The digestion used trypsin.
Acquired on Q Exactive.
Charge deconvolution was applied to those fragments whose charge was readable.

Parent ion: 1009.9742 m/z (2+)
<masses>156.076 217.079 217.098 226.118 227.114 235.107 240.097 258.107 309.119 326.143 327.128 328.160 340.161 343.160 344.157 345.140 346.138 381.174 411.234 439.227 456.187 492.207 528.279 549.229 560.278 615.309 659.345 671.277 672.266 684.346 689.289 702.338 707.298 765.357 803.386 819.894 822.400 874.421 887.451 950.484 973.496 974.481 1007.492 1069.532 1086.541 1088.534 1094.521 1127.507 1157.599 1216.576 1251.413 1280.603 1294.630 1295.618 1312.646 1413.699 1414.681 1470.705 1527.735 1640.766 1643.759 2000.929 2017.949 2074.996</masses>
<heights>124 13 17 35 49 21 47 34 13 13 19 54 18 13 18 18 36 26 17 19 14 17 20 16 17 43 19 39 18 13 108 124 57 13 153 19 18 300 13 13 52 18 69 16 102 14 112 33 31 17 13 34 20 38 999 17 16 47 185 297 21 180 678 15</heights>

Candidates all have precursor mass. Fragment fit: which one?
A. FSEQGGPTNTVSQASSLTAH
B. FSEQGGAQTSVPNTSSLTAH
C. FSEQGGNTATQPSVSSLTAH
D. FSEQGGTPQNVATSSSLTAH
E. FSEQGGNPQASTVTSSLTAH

The answer is FSEQGGTPQNVATSSSLTAH, option D. The b and y ion matches total 11 for A, 11 for B, 11 for C, 17 for D and 11 for E.

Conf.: very high, 99%
Marked peaks:
| m/z | ion |
|---|---|
| 156.076 | y1 |
| 217.079 | int. SE |
| 217.098 | b2-H2O |
| 226.118 | int. PQ |
| 227.114 | y2 |
| 235.107 | b2 |
| 240.097 | int. EQ-H2O |
| 258.107 | int. EQ |
| 327.128 | int. SEQ-H2O |
| 328.160 | y3 |
| 340.161 | int. PQN |
| 344.157 | int. QGGT |
| 345.140 | int. SEQ |
| 346.138 | b3-H2O |
| 439.227 | int. PQNV |
| 492.207 | b4 |
| 528.279 | y5 |
| 549.229 | b5 |
| 615.309 | y6 |
| 689.289 | b7-H2O |
| 702.338 | y7 |
| 707.298 | b7 |
| 803.386 | y8 |
| 819.894 | y17-NH3^2+ |
| 874.421 | y9 |
| 973.496 | y10 |
| 1069.532 | y11-H2O |
| 1127.507 | b11-H2O |
| 1294.630 | y13-H2O |
| 1295.618 | y13-NH3 |
| 1312.646 | y13 |
| 1413.699 | y14 |
| 1470.705 | y15 |
| 1527.735 | y16 |